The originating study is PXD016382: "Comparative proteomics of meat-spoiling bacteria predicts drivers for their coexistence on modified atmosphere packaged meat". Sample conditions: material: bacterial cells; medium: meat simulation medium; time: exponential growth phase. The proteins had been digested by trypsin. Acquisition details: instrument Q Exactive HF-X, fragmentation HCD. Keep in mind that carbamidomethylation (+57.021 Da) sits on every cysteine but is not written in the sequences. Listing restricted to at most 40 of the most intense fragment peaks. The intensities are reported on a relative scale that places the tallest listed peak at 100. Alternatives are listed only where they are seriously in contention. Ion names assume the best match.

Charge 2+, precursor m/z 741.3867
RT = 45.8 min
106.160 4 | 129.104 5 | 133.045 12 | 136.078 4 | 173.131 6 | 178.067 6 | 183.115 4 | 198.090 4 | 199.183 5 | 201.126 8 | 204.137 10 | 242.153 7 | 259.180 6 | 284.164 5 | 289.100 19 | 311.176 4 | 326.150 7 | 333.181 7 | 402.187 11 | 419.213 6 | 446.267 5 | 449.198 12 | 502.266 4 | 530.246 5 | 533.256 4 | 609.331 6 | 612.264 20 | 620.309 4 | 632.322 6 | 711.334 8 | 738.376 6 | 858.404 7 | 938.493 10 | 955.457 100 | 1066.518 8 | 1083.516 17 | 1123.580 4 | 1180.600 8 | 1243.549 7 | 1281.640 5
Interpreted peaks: 204.137 is y2 +GK; 333.181 is y3 +E; 446.267 is y4 +L; 609.331 is y5 +Y; 738.376 is y6 +E; 938.493 is y8 +SL; 1123.580 is y11 +GGA; 1180.600 is y12 +G; 1281.640 is y13 +T; 201.126 is b2 +IS; 129.104 is y1-H2O; 632.322 is y13-H2O++; 183.115 is b2-H2O; 284.164 is b3-H2O; 173.131 is a2; 136.078 is immonium Y
Sequence: ISTGGGASLEYLEGK
Certainty: 0.99
Mods: none
Monoisotopic mass: 1480.7409 Da
Bond coverage: 9 of 14
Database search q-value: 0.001
Precursor neutral mass: 1480.759 Da
Stretches of unproven order: I1-S2, G5-A7, S8-L9, G14-K15